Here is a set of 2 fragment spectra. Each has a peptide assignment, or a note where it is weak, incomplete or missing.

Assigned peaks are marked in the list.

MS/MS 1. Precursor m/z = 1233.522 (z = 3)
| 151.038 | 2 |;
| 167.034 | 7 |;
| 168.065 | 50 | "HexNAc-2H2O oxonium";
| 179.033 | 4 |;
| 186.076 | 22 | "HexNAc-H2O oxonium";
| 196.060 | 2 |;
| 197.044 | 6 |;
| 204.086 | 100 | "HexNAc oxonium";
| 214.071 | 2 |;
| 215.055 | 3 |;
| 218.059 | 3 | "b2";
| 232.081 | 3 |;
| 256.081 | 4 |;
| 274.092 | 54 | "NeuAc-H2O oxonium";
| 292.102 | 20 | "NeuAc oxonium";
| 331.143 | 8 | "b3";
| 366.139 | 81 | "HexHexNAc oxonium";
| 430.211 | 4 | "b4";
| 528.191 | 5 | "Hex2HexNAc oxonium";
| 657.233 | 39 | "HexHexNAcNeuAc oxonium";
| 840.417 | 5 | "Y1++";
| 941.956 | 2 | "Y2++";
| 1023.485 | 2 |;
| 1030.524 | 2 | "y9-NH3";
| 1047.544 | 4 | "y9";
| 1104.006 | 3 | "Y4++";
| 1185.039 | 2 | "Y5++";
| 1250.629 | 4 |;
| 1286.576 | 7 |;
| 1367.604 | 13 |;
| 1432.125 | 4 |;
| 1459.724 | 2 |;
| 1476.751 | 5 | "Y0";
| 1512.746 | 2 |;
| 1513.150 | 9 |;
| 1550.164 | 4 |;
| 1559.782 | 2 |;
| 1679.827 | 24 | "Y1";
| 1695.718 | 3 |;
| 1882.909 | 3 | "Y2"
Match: C(cam)GLVPVLAENYNK plus an N-glycan near 2222 Da; its composition is open (0.90)

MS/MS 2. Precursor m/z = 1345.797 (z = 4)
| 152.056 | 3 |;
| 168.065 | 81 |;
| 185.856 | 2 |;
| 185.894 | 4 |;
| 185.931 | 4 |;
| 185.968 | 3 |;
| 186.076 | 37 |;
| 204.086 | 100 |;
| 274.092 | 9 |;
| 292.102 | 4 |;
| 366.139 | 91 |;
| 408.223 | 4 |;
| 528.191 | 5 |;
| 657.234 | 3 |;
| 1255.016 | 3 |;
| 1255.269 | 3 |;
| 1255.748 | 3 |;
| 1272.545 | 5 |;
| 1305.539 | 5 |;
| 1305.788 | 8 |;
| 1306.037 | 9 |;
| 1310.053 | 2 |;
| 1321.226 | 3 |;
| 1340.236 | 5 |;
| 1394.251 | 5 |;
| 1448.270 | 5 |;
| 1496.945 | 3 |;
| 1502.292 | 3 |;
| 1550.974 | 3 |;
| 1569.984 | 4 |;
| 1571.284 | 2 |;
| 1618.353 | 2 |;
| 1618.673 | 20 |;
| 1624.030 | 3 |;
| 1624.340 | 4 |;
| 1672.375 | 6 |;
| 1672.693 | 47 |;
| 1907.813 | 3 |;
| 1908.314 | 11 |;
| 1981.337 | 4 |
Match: none found

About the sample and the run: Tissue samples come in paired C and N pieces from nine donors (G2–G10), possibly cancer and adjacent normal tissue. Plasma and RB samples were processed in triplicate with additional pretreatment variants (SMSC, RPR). Digestion of the proteins employed trypsin. These are HCD spectra.